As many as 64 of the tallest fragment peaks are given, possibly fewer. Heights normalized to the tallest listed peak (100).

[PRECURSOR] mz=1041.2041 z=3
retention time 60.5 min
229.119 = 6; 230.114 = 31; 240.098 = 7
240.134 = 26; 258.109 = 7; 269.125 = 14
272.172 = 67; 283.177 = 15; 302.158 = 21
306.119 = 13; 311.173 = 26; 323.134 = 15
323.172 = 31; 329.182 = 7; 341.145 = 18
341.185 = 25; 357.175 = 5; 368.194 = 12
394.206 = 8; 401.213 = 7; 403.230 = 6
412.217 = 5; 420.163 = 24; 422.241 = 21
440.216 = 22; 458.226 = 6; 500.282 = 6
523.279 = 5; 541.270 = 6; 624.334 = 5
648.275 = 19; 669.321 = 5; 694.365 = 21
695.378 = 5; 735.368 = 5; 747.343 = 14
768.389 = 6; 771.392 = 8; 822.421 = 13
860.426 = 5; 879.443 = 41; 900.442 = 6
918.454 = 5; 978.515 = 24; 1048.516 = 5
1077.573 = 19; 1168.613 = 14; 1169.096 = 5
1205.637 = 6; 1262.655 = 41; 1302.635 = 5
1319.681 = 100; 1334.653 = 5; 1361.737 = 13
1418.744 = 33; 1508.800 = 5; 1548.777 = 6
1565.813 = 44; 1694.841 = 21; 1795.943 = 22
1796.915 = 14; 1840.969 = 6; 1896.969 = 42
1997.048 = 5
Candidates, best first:
1. GATVEQTVPAATVTTEFVGGQVVGQH[+57.0215]VEPR (confidence 90%)
Modified residues: carbamidomethylation on H26; Elemental formula: C135H217N39O46; Mass error: +2.1 ppm; Precursor neutral mass: 3120.590 Da; Order not fixed by the main ion series: G1-T3, Q6-V8, P9-V13, P29-R30
Peak assignments:
| m/z | ion |
|---|---|
| 229.119 | VE internal |
| 230.114 | b3 |
| 240.098 | EQ-H2O internal |
| 240.134 | PAA internal |
| 258.109 | EQ internal |
| 272.172 | y2 |
| 311.173 | b4-H2O |
| 329.182 | b4 |
| 357.175 | VEQ internal |
| 401.213 | y3 |
| 440.216 | b5-H2O |
| 458.226 | b5 |
| 500.282 | y4 |
| 669.321 | b7-H2O |
| 694.365 | y5 |
| 768.389 | b8-H2O |
| 822.421 | y6 |
| 879.443 | y7 |
| 978.515 | y8 |
| 1077.573 | y9 |
| 1168.613 | y22 2+ |
| 1205.637 | y10 |
| 1262.655 | y11 |
| 1302.635 | y12-NH3 |
| 1319.681 | y12 |
| 1418.744 | y13 |
| 1548.777 | y14-NH3 |
| 1565.813 | y14 |
| 1694.841 | y15 |
| 1896.969 | y17 |

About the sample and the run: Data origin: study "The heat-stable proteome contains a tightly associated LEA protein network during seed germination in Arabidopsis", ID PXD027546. The biological source of the sample is Arabidopsis thaliana. The study follows Arabidopsis seed germination over 72 hours, from dry seed through 24, 36, 48, 60 and 72 hours after imbibition. It focuses on the heat-stable proteome, including late embryogenesis abundant proteins, alongside primary metabolites. Three biological replicates per time point were used for proteomics. Proteins were proteolysed with trypsin. Note that the data were acquired on Q Exactive HF with HCD fragmentation.